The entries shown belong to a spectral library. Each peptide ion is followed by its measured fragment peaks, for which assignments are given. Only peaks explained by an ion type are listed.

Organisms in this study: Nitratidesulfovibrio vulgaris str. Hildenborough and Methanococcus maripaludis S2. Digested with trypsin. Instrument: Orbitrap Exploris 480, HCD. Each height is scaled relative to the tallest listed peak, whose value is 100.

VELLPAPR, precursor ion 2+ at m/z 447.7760
102.0552 / 2% [imm. E]; 175.1197 / 2% [y1]; 199.1810 / 4% [int LL-CO]; 201.1238 / 27% [a2];
215.1395 / 1% [int EL-CO]; 220.6348 / 8% [y4²⁺]; 227.1761 / 2% [int LL]; 229.1188 / 55% [b2];
243.1351 / 3% [int EL]; 255.1458 / 7% [y2-NH3]; 272.1720 / 3% [y2]; 326.1797 / 1% [y3-NH3];
342.2034 / 26% [b3]; 423.2373 / 4% [y4-NH3]; 440.2625 / 100% [y4]; 553.3470 / 24% [y5];
666.4313 / 51% [y6]; 777.4582 / 2% [y7-H2O]; 795.4736 / 14% [y7]
Est. probability: 99%

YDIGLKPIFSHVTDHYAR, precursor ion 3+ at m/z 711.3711
110.0717 / 53% [imm. H]; 120.0813 / 37% [imm. F]; 136.0761 / 69% [imm. Y]; 175.1194 / 22% [y1];
251.1033 / 18% [a2]; 279.0973 / 41% [b2]; 286.1407 / 29% [int DIG]; 449.2029 / 23% [b4];
499.7427 / 17% [y8²⁺]; 546.2788 / 65% [y4]; 618.6757 / 56% [y16³⁺]; 636.3406 / 23% [b11²⁺];
705.6993 / 23% [parent-NH3³⁺]; 721.8622 / 100% [y12²⁺]; 762.3560 / 100% [y6]; 785.9054 / 33% [y13²⁺];
861.4319 / 56% [y7]; 870.9686 / 43% [y15²⁺]; 927.5093 / 15% [y16²⁺]; 1134.6157 / 17% [b10];
1442.7220 / 20% [y12]
Est. probability: 99%

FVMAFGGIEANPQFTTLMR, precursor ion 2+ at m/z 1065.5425
101.0714 / 10% [imm. Q]; 120.0813 / 57% [imm. F]; 175.1197 / 25% [y1]; 219.1501 / 23% [a2];
247.1449 / 35% [b2]; 249.1246 / 8% [int FT]; 350.1531 / 13% [int MAF]; 378.1868 / 37% [b3];
449.2238 / 25% [b4]; 621.3389 / 16% [y5]; 710.3389 / 12% [b7]; 768.4080 / 18% [y6];
993.5244 / 100% [y8]; 1107.5668 / 43% [y9]; 1178.6042 / 45% [y10]; 1307.6469 / 69% [y11];
1477.7518 / 26% [y13]; 1534.7776 / 63% [y14]; 1681.8389 / 25% [y15]
Est. probability: 99%